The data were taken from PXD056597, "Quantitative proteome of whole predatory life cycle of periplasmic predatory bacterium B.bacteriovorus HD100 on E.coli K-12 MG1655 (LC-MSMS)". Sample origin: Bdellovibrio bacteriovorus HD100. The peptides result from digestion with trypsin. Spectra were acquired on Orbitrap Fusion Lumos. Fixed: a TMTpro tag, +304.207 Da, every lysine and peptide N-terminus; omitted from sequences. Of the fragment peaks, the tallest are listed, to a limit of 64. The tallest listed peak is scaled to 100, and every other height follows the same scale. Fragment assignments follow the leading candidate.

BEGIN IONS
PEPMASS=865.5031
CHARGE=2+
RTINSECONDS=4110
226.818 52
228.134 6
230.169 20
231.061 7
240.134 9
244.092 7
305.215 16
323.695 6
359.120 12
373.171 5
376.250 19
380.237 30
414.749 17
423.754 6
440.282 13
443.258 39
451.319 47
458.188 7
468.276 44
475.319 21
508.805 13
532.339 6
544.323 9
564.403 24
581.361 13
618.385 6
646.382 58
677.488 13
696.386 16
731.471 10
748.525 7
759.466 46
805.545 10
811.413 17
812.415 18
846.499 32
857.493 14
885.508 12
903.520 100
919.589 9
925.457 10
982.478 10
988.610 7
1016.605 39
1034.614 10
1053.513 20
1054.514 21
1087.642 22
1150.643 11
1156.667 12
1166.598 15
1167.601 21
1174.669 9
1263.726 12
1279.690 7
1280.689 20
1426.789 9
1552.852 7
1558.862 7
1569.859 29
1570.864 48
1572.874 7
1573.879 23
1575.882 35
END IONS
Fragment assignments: 305.215 whole tag; 440.282 a1; 451.319 y1; 458.188 int. IDDN; 468.276 b1; 508.805 y7-H2O++; 564.403 y2; 581.361 b2; 677.488 y3; 696.386 b3; 748.525 y4; 805.545 y5; 811.413 b4; 919.589 y6; 925.457 b5; 982.478 b6; 1016.605 y7-H2O; 1034.614 y7; 1053.513 b7; 1054.514 b7 iso1; 1166.598 b8; 1167.601 b8 iso1; 1279.690 b9
Putative IDs:
  YIDDNGALLK | 99%
Mods: only the fixed ones; Theoretical neutral mass: 1728.9907 Da; Bonds covered: 9 of 9; From protein: D-alanine--D-alanine ligase (ddl, Q6MQ94); Position in protein: 259-268; Protein's organism: Bdellovibrio bacteriovorus; Neutral mass: 1728.992 Da; Order not shown by the fragments: none